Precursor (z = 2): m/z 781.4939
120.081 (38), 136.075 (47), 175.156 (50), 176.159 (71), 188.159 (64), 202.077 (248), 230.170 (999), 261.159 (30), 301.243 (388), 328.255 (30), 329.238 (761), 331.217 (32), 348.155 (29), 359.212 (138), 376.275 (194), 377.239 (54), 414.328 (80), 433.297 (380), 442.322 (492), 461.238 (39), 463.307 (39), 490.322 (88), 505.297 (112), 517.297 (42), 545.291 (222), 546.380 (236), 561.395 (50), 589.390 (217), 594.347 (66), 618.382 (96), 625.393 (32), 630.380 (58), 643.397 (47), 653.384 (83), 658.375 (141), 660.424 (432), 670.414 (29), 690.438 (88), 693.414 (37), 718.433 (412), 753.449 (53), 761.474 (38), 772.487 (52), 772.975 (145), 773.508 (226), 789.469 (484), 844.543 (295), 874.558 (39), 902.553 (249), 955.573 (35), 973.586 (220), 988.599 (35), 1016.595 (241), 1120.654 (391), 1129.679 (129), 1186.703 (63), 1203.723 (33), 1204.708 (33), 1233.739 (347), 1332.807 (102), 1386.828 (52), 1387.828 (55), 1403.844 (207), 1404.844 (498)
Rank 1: (+229.16)-VIFEAINLGK(+229.16)
Confidence: 90%
Next best: nothing close
Formula: C68[13C]8H126N14[15N]2O18; Error: +5.6 ppm; Intensity explained: 74%; Cleavages seen: 9 of 9; From protein: Probable ATP-binding protein YbiT (EU348_05600, A0A411DJZ8); Position in protein: 326-335; Neutral mass: 1560.973 Da; Residues whose order the peaks leave open: none
Assignments:
120.081	immonium F
230.170	whole tag
261.159	IF internal
301.243	a1
329.238	b1
348.155	FEA internal
376.275	y1
414.328	a2
433.297	y2
442.322	b2
461.238	IFEA internal
546.380	y3
561.395	a3
589.390	b3
643.397	y4-17
660.424	y4
690.438	a4
718.433	b4
761.474	a5
772.487	prec-18(2+)
772.975	prec-17(2+)
773.508	y5
789.469	b5
844.543	y6
874.558	a6
902.553	b6
955.573	y7-18
973.586	y7
988.599	a7
1016.595	b7
1120.654	y8
1129.679	b8
1186.703	b9
1233.739	y9

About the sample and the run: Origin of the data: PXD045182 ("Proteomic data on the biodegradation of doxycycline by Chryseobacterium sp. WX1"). The material is from Chryseobacterium sp. P567. Recorded for this sample: strain: WX1; material: cells; time: 24 h; medium: doxycycline degradation medium. The protease used was trypsin. Data were collected with HCD fragmentation on Orbitrap Exploris 480.